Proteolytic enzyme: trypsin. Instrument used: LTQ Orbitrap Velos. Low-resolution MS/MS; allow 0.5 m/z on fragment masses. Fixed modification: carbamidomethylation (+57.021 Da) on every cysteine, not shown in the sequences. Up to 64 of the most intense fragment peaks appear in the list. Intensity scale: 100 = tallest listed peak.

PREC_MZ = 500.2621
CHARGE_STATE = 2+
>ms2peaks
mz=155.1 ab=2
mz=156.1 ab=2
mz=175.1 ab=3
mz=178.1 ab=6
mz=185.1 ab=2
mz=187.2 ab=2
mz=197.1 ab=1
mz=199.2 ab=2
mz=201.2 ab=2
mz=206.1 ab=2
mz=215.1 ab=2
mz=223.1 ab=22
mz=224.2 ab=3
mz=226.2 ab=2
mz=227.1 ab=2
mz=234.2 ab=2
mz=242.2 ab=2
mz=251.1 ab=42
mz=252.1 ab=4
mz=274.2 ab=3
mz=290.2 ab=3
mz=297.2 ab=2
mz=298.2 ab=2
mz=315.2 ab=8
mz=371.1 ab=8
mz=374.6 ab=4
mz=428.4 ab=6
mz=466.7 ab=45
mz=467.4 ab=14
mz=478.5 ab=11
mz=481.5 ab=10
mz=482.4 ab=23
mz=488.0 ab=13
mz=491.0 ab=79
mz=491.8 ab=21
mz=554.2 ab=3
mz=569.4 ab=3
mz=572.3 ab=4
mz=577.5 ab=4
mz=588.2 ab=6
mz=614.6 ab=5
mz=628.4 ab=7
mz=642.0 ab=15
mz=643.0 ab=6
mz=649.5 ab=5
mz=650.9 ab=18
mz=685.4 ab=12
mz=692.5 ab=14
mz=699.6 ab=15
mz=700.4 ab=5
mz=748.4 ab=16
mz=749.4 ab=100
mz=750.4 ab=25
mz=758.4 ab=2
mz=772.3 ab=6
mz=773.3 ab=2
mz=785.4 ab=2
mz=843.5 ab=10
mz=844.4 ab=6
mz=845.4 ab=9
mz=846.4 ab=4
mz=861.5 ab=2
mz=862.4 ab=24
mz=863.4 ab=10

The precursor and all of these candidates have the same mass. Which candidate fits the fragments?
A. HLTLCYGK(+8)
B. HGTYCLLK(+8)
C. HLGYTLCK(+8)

HLGYTLCK(+8), listed as C. Counting the matched b and y ions gives 5 for A, 3 for B and 10 for C.

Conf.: confident
Fragment assignments:
* 749.4 = y6
* 491.0 = prec-H2O^2
* 251.1 = b2
* 750.4 = y6+i
* 862.4 = y7
* 223.1 = a2
* 692.5 = y5
* 685.4 = b6
* 863.4 = y7+i
* 845.4 = b7
* 315.2 = y2
* 572.3 = b5
* 846.4 = b7+i
* 290.2 = b3-H2O
* 554.2 = b5-H2O
* 298.2 = y2-NH3
* 297.2 = y2-H2O
* 155.1 = y1